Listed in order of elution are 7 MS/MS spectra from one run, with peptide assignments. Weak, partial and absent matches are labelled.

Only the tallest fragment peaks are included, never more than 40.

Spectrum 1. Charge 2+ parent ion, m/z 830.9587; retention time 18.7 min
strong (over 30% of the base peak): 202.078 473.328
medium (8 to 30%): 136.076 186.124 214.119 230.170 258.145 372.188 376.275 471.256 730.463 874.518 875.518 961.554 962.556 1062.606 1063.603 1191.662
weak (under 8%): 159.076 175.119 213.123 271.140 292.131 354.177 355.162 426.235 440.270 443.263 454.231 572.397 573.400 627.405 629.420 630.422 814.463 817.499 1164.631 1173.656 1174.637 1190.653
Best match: TGVNVQTSGSTGVPK[+229.1629] 0.99
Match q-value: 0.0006
Assigned peaks: 159.076 b2, 186.124 internal-VN-CO, 214.119 internal-VN, 230.170 whole tag, 258.145 b3, 271.140 internal-GVN, 354.177 b4-H2O, 355.162 b4-NH3, 372.188 b4, 376.275 y1, 443.263 a5, 454.231 b5-NH3, 471.256 b5, 473.328 y2, 572.397 y3, 629.420 y4, 730.463 y5, 817.499 y6, 874.518 y7, 961.554 y8, 1062.606 y9, 1190.653 y10

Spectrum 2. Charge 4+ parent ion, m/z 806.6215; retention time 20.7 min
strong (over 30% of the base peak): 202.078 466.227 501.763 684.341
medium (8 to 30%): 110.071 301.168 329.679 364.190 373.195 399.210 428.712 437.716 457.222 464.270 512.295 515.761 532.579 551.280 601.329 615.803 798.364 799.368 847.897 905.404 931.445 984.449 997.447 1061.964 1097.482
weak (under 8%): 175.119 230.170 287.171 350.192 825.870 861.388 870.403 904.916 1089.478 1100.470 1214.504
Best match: [+229.1629]-YAHGSEGVAEGH[+15.9949]SAVLPTDDDADGDIHSR 0.50 / [+229.1629]-YAHGSEGVAEGHSAVLP[+15.9949]TDDDADGDIHSR 0.20 / other 0.30
The doubt is over which residue is modified.
Assigned peaks (first sequence): 110.071 Imm-H, 175.119 y1, 230.170 whole tag, 301.168 b3++, 329.679 b4++, 364.190 b5-H2O++, 373.195 b5++, 399.210 y3, 428.712 b6-H2O++, 437.716 b6++, 457.222 b7-H2O++, 464.270 b2, 466.227 b7++, 512.295 y4, 515.761 b8++, 551.280 b9++, 601.329 b3, 615.803 b10++, 684.341 y6, 799.368 y7, 870.403 y8, 931.445 b7, 997.447 y19++, 1061.964 y20++, 1097.482 y21++, 1100.470 y10

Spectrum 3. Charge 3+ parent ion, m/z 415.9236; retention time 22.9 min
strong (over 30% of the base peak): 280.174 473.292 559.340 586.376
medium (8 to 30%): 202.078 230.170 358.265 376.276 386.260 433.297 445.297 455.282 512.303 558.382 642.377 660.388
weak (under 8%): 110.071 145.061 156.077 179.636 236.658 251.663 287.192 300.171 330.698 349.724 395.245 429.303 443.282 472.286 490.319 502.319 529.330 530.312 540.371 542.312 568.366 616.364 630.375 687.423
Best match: [+229.1629]-GVSLTGS[-18.0106]GK[+229.1629] 0.90
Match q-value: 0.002
Assigned peaks: 230.170 whole tag, 251.663 y3++, 280.174 y4++, 287.192 b1, 330.698 y5++, 358.265 a2, 376.276 y1, 386.260 b2, 433.297 y2, 445.297 a3, 455.282 b3-H2O, 473.292 b3, 502.319 y3, 542.312 y4-NH3, 558.382 a4, 559.340 y4, 568.366 b4-H2O, 586.376 b4, 642.377 y5-H2O, 660.388 y5, 687.423 b5

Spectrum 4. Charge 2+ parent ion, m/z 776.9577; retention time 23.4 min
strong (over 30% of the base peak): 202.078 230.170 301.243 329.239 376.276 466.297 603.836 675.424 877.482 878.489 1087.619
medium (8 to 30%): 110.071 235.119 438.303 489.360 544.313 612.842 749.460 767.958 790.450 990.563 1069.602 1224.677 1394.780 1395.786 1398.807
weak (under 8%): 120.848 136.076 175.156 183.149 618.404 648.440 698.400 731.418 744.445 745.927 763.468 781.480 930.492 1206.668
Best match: [+229.1629]-VHPISN[+0.9840]GELK[+229.1629] 0.99
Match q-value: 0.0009
Assigned peaks: 110.071 Imm-H, 230.170 whole tag, 235.119 internal-HP, 301.243 a1, 329.239 b1, 376.276 y1, 438.303 a2, 466.297 b2, 489.360 y2, 544.313 y8++, 603.836 y9-H2O++, 612.842 y9++, 618.404 y3, 675.424 y4, 763.468 b5, 767.958 p-H2O++, 790.450 y5, 877.482 y6, 878.489 b6, 990.563 y7, 1069.602 y8-H2O, 1087.619 y8, 1206.668 y9-H2O, 1224.677 y9

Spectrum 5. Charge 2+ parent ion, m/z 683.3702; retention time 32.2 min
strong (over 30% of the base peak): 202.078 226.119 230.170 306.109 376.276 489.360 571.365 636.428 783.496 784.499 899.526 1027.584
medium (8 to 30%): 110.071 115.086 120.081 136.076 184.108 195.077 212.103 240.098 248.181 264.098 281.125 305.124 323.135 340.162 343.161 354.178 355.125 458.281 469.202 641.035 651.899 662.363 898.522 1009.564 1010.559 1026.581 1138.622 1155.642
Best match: NPQQDFFLK[+229.1629] 0.99
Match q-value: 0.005
Assigned peaks: 120.081 Imm-F, 184.108 a2, 195.077 b2-NH3, 212.103 b2, 226.119 internal-PQ, 230.170 whole tag, 323.135 b3-NH3, 340.162 b3, 354.178 internal-PQQ, 376.276 y1, 469.202 internal-PQQD, 489.360 y2, 636.428 y3, 783.496 y4, 898.522 y5, 1009.564 y6-NH3, 1026.581 y6

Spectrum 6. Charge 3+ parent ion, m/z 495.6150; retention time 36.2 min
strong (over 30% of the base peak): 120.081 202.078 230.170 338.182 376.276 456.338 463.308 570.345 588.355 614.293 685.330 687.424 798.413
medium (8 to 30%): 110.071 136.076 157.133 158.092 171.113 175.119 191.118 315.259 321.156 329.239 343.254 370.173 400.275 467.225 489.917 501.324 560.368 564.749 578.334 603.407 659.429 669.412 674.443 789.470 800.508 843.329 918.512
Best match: [+229.1629]-VATSVLAFEYR 0.99
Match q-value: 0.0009 | Cleavage: one end was not made by the enzyme
Assigned peaks: 120.081 Imm-F, 136.076 Imm-Y, 158.092 y1-NH3, 175.119 y1, 230.170 whole tag, 321.156 y2-NH3, 329.239 b1, 338.182 y2, 400.275 b2, 467.225 y3, 501.324 b3, 570.345 b4-H2O, 588.355 b4, 614.293 y4, 659.429 a5, 669.412 b5-H2O, 685.330 y5, 687.424 b5, 798.413 y6, 800.508 b6

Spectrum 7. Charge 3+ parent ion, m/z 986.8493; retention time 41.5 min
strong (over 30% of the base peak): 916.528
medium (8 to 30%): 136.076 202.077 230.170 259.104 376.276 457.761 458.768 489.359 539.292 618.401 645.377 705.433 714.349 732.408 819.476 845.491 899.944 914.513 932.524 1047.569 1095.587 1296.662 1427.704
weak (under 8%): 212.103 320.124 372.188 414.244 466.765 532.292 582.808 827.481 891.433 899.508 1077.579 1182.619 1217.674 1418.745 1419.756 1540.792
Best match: unidentified

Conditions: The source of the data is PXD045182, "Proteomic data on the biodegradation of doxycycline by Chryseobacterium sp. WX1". This one is from Chryseobacterium sp. P567. Experimental condition: strain: WX1; material: cells; time: 24 h; medium: doxycycline degradation medium. Digestion protease: trypsin. Measured on Orbitrap Exploris 480 (HCD).